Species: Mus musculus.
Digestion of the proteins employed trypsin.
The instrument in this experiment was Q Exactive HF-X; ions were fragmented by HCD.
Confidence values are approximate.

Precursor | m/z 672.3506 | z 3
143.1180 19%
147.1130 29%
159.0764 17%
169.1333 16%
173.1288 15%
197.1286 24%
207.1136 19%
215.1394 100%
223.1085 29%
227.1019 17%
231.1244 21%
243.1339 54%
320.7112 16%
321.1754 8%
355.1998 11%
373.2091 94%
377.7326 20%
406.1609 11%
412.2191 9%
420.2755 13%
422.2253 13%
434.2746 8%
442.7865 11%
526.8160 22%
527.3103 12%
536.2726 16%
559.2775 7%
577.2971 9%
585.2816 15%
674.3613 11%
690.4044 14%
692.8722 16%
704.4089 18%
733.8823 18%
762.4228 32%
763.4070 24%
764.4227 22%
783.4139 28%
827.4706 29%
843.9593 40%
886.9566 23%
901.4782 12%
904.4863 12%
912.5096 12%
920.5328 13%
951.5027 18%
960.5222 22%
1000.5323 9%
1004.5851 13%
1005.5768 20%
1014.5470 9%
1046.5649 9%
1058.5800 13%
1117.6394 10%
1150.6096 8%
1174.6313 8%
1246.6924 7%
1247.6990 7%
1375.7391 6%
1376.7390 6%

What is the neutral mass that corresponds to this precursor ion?
Result 2014.030 Da; calc: (m/z − 1.00728) × 3.

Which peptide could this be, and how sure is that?
* LESYFEELLKNLYPEK (99%)

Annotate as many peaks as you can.
y1 (147.1130), a2 (215.1394), b2 (243.1339), y3-H2O (355.1998), y3 (373.2091), int(FEE) (406.1609), y4 (536.2726), y6 (763.4070), y14^2 (886.9566), y8 (1004.5851), y9 (1117.6394), y10 (1246.6924), y10 iso1 (1247.6990), y11 (1375.7391), y11 iso1 (1376.7390)

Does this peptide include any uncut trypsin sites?
Total missed: 1 (after K10).

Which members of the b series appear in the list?
b2.

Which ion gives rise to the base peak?
The signal at m/z 215.1394 corresponds to a2, namely the first 2 residues (LE), charge 1+, minus CO.